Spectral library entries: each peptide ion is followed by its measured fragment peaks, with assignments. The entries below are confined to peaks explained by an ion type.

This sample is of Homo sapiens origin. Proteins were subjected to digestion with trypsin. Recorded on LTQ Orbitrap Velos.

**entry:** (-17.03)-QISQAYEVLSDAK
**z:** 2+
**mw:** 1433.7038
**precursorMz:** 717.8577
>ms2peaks
- 924.461=100 [y8+]
- 216.097=81 [internal-SQ]
- 995.500=77 [y9+]
- 511.249=75 [b5+]
- 533.291=63 [y5+]
- 420.207=57 [y4+]
- 761.397=55 [y7+]
- 632.360=49 [y6+]
- 440.212=49 [b4+]
- 198.087=39 [internal-SQ-H2O]
- 422.201=37 [b4-H2O+]
- 218.149=37 [y2+]
- 136.075=32 [immonium Y]
- 197.127=32 [a2+]
- 311.169=26 [internal-ISQ-H2O]
- 333.176=24 [y3+]
- 329.182=22 [internal-ISQ]
- 225.123=21 [b2+]
- 129.102=18 [y1-H2O+]
- 312.153=18 [b3+]
- 147.113=18 [y1+]
- 293.112=15 [internal-YE]
- 743.386=11 [y7-H2O+]
- 284.160=11 [a3+]
- 294.143=10 [b3-H2O+]
Probability: 0.99